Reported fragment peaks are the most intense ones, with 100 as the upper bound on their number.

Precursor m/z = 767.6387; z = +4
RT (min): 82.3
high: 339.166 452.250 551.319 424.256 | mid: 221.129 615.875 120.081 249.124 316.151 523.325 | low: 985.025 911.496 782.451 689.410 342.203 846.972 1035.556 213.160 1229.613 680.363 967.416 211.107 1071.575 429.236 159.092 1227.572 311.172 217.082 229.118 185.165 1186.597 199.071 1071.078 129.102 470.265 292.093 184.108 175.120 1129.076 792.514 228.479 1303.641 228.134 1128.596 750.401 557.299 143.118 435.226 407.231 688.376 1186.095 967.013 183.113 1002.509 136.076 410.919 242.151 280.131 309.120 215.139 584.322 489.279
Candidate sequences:
1) TFITFSDDATFEEWFPQGRPPKVPVR, probability 99%
Modifications: none; Calculated monoisotopic mass: 3066.5240 Da; Share of listed intensity explained: 20%; Cleavages seen: 14 of 25; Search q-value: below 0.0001; Source protein: Vacuolar protein sorting-associated protein 72 homolog (VPS72, Q15906); Position in protein: 264-289; Species: Homo sapiens; Measured neutral mass: 3066.526 Da; Order not fixed by the main ion series: T1-F2, I3-F5, P16-R19, P20-V25
Matched peaks:
F immonium	120.081
W immonium	159.092
y(1)	175.120
a(2)	221.129
b(2)	249.124
y(11)^3	410.919
y(11)^2	615.875
y(12)^2	689.410
y(13)^2	782.451
y(7)	792.514
y(14)^2	846.972
y(15)^2	911.496
y(16)^2	985.025
y(17)^2	1035.556
y(18)^2	1071.078
y(18)^2+i	1071.575
y(19)^2	1128.596
y(20)^2	1186.095
y(20)^2+i	1186.597
y(21)^2	1229.613

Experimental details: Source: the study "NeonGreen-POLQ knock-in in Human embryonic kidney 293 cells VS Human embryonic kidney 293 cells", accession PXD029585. The analysed material came from Homo sapiens. Protease for the digest: trypsin. Measured on Orbitrap Exploris 480 (HCD).